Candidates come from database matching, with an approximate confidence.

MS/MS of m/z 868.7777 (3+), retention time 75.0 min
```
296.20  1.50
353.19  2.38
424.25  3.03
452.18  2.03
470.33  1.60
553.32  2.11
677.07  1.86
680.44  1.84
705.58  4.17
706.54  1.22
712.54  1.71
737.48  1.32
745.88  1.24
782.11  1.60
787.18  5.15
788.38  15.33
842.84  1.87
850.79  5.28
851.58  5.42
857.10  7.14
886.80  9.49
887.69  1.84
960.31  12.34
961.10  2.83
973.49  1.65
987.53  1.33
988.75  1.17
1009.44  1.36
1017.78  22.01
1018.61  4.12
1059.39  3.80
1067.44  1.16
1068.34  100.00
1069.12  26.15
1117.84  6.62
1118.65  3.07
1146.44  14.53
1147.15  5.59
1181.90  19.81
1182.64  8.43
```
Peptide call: EIAGVTDFAQYGLDHPSLTIEVTK (firm)
Elemental formula: C117H182N28O39
Calculated mass: 2603.3119 Da
Bonds covered: 10 of 23
From protein: DUF4340 domain-containing protein (SAMN02745229_01065, A0A1M5WLP4)
Residues: 206-229
Protein's organism: Butyrivibrio fibrisolvens
Measured neutral mass: 2603.311 Da
Residues the ladder does not order: E1-I2, G12-K24
Marked peaks: b4-H2O at 353.19, b5-H2O at 452.18, b6-H2O at 553.32, y13(2+) at 705.58, y14(2+) at 787.18, y22(3+) at 788.38, y15(2+) at 850.79, y16(2+) at 886.80, y17(2+) at 960.31, y18(2+) at 1017.78, y19(2+) at 1068.34, y20(2+) at 1117.84, y21(2+) at 1146.44, y22(2+) at 1181.90

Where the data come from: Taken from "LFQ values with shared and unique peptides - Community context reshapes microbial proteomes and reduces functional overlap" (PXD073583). Conditions of this sample: medium: YCFA medium. enzyme=trypsin. The spectra were recorded with CID fragmentation. Fragment m/z values are accurate only to about 0.5.